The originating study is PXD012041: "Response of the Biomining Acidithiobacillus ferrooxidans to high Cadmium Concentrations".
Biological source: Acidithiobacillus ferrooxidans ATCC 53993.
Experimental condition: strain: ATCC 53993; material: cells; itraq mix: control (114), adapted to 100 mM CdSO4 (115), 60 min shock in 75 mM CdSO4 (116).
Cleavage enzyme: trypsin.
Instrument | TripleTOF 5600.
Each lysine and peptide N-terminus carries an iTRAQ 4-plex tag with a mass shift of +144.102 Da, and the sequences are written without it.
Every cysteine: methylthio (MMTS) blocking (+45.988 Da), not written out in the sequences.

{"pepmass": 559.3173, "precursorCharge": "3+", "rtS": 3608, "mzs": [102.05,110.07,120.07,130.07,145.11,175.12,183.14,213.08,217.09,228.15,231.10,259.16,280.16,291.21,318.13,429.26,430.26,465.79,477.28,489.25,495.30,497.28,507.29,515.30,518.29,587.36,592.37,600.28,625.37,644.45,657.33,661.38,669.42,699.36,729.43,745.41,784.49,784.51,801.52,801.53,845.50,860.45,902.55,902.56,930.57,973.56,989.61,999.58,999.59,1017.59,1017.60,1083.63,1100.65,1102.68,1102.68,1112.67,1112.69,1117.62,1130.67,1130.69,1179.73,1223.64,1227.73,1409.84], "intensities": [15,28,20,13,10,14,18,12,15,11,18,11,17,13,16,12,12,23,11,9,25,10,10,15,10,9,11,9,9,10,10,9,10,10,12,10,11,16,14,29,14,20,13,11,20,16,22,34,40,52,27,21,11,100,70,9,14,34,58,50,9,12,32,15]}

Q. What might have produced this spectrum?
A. KLRDESIPISET
Confidence: firm, 99%

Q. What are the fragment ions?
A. 102.05 y1-H2O; 120.07 y1; 145.11 intact tag; 231.10 y2-H2O; 318.13 y3-H2O; 465.79 b5++; 784.49 b4-NH3; 801.52 b4; 930.57 b5; 989.61 a6; 999.58 b6-H2O; 1017.59 b6; 1102.68 a7; 1112.67 b7-H2O; 1130.67 b7; 1227.73 b8; 1409.84 b10-H2O

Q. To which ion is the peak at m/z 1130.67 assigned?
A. The peak at m/z 1130.67 belongs to b7, i.e. the first 7 residues (KLRDESI), charge 1+.

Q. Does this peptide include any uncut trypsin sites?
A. 2, on the C-terminal side of K1 and R3.

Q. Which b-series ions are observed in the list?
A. b4, b5, b6, b7 and b8.

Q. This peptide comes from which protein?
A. Uncharacterized protein (DN052_00240, A0A2W1KGN4), residues 57 to 68.